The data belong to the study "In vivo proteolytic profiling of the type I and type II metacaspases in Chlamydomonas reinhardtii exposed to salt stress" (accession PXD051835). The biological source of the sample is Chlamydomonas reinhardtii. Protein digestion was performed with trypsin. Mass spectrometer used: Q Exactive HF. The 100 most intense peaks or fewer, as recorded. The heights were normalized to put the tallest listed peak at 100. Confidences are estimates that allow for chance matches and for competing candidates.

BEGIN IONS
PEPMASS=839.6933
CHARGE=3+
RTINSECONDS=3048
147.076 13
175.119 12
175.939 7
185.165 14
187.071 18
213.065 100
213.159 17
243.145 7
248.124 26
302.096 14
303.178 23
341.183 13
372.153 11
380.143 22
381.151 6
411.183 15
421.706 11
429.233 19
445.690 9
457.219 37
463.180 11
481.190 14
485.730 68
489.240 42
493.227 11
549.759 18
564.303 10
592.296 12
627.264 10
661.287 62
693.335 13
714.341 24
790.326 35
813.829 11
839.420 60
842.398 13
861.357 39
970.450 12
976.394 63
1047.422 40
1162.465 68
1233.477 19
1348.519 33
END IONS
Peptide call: TPAATSNAAGAGAGADADADAEGDGEAGR (99%)
Molecular formula: C97H153N33O46; Error: -2.6 ppm; Matched intensity: 49%; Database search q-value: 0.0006; Protein: Uncharacterized protein (CHLRE_02g095114v5, A0A2K3E1S2); Protein positions: 307-335; Organism: Chlamydomonas reinhardtii; Observed mass: 2516.058 Da; Residues the ladder does not order: T1-A4, T5-A8, A9-G10, A11-G12, A13-A15, G23-D24, G25-E26, A27-G28
Fragment matches:
y1 175.119
int AD 187.071
int DAD 302.096
y3 303.178
b4 341.183
y5 489.240
y7 661.287
b8 714.341
y8 790.326
b10 842.398
y9 861.357
b12 970.450
y10 976.394
y11 1047.422
y12 1162.465
y13 1233.477
y14 1348.519